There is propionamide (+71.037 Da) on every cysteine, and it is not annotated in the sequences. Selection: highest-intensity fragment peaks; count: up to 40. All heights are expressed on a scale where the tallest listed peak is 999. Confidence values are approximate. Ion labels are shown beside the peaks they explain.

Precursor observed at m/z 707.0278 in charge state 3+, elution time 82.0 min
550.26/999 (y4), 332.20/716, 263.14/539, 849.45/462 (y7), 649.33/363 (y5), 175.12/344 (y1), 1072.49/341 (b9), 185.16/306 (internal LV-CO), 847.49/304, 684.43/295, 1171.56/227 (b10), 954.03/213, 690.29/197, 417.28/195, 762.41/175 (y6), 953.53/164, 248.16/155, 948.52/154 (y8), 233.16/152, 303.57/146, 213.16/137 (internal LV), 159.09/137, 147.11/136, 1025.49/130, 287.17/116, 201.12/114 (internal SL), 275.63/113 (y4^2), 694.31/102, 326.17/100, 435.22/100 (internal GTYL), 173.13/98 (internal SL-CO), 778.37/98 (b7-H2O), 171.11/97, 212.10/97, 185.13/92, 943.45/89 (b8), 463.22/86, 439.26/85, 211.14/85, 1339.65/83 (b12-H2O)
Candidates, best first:
  YPGTYLTFEVVSLVPYDR (confidence 90%)
PTMs: none
Calculated monoisotopic mass: 2118.0674 Da
Intensity explained: 49%
Backbone bonds with an ion: 8 of 17
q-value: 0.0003

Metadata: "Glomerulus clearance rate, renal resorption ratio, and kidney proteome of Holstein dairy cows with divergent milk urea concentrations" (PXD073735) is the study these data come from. The sample originates from Bos taurus. The sample: strain: German Holstein; material: kidney cortex and medulla; medium: total mixed ration, 15% crude protein. The protease used was trypsin. Instrument for these spectra: Q Exactive HF.